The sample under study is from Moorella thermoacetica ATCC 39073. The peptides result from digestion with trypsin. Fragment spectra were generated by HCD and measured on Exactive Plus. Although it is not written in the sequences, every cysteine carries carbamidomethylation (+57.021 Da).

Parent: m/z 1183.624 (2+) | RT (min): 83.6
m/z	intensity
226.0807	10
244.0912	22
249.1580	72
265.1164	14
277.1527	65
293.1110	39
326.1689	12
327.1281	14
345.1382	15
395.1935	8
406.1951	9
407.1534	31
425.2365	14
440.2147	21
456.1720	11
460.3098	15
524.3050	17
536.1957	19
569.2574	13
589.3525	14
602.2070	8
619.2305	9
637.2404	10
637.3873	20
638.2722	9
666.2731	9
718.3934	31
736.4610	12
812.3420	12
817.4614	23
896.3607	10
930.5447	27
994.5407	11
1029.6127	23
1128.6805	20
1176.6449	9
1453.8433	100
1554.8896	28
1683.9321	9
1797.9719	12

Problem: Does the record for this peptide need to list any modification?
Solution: No modification to report.

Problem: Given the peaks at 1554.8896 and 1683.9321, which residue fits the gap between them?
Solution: The gap is 129.0425, which matches glutamate (E), residue mass 129.0426.

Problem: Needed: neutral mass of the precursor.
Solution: (m/z − 1.00728) × 2 = 2365.233 Da.

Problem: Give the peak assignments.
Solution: 460.3098 -> y4, 589.3525 -> y5 +E, 718.3934 -> y6 +E, 817.4614 -> y7 +V, 930.5447 -> y8 +L, 1029.6127 -> y9 +V, 1128.6805 -> y10 +V, 1453.8433 -> y13 +PDI, 1554.8896 -> y14 +T, 1683.9321 -> y15 +E, 1797.9719 -> y16 +N, 277.1527 -> b2 +YI, 440.2147 -> b3 +Y, 569.2574 -> b4 +E, 812.3420 -> b6 +NE, 666.2731 -> b5-NH3, 896.3607 -> b7-NH3, 249.1580 -> a2, 226.0807 -> int. EN-H2O, 244.0912 -> int. EN, 265.1164 -> int. YE-CO, 293.1110 -> int. YE, 326.1689 -> int. PDI, 327.1281 -> int. NET-H2O, 345.1382 -> int. NET, 406.1951 -> int. IYE, 407.1534 -> int. YEN, 425.2365 -> int. PDIV, 524.3050 -> int. PDIVV, 536.1957 -> int. YENE, 637.3873 -> int. PDIVVL

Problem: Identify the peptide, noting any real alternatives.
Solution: YIYENETPDIVVLVEESLIK
ID confidence: very strong, 99%
Other possibilities: nothing close

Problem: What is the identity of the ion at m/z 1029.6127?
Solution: m/z 1029.6127 is labelled y9, which refers to the last 9 residues (VLVEESLIK), charge 1+.

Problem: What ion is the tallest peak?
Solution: m/z 1453.8433 represents y13, namely the last 13 residues (PDIVVLVEESLIK), charge 1+.

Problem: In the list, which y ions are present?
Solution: y4, y5, y6, y7, y8, y9, y10, y13, y14, y15 and y16.